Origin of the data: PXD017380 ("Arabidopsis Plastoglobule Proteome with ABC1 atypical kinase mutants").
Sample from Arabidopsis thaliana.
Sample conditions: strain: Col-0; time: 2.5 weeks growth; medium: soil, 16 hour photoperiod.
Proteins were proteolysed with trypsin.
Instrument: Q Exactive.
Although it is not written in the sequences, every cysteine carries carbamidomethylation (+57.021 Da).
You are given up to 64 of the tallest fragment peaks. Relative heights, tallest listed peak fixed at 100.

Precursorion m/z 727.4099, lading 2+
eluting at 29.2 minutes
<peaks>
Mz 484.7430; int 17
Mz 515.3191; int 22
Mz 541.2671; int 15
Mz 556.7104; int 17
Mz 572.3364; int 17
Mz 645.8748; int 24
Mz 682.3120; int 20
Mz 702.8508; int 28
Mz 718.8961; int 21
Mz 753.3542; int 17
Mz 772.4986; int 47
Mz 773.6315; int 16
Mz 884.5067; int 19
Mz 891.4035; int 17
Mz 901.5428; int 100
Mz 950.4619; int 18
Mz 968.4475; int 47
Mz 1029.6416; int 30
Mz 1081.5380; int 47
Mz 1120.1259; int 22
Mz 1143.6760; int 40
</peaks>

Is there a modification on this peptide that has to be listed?
None.

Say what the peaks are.
772.4986 y7, 901.5428 y8, 1029.6416 y9, 515.3191 y9²⁺, 1143.6760 y10, 572.3364 y10²⁺, 645.8748 y11²⁺, 682.3120 b5, 753.3542 b6, 968.4475 b8, 1081.5380 b9, 541.2671 b9²⁺, 884.5067 y8-NH3, 718.8961 parent-NH3²⁺

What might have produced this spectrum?
- YFNKEASQIIIK (secure, 99%)

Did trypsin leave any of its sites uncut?
Total missed: 1 (after K4).

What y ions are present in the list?
y7, y8, y9, y10 and y11.